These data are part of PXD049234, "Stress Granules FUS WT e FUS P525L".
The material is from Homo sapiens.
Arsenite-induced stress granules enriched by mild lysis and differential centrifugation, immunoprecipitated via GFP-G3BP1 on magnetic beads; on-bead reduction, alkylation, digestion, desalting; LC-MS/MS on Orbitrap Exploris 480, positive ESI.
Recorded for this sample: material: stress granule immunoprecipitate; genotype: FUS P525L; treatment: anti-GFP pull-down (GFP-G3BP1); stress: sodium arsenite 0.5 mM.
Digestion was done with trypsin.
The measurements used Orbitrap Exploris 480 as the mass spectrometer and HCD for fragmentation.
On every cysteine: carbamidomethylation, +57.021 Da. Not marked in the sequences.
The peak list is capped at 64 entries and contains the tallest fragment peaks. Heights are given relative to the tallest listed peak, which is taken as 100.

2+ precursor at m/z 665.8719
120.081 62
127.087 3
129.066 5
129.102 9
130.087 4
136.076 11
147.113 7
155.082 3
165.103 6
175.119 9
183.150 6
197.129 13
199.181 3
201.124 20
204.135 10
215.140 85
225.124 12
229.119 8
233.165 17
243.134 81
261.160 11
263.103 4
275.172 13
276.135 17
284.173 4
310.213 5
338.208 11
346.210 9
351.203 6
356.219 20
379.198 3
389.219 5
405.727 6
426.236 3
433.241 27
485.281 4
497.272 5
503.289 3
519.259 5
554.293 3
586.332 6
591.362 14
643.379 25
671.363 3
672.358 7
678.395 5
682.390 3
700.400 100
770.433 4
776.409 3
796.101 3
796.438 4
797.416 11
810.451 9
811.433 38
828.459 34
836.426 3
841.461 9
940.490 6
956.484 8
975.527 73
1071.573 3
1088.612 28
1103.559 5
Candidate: EIIFQGPISAAGK
Reliability: 99%
Modified residues: none
Elemental formula: C61H99N15O18
Explained intensity: 81%
Species: Homo sapiens
Measured neutral mass: 1329.729 Da
Order not fixed by the main ion series: E1-I2, P7-I8
Peak identities:
120.081: immonium F
127.087: GP-28 internal
129.066: AG internal
129.102: y1-18
130.087: y1-17
147.113: y1
155.082: GP internal
201.124: IS internal
204.135: y2
215.140: a2
225.124: b2-18
233.165: IF-28 internal
243.134: b2
261.160: IF internal
275.172: y3
276.135: FQ internal
338.208: b3-18
346.210: y4
356.219: b3
389.219: IFQ internal
405.727: y9-18^2
433.241: y5
485.281: b4-18
497.272: PISAAG internal
503.289: b4
643.379: y7
682.390: y8-18
700.400: y8
810.451: y9-18
811.433: y9-17
828.459: y9
975.527: y10
1088.612: y11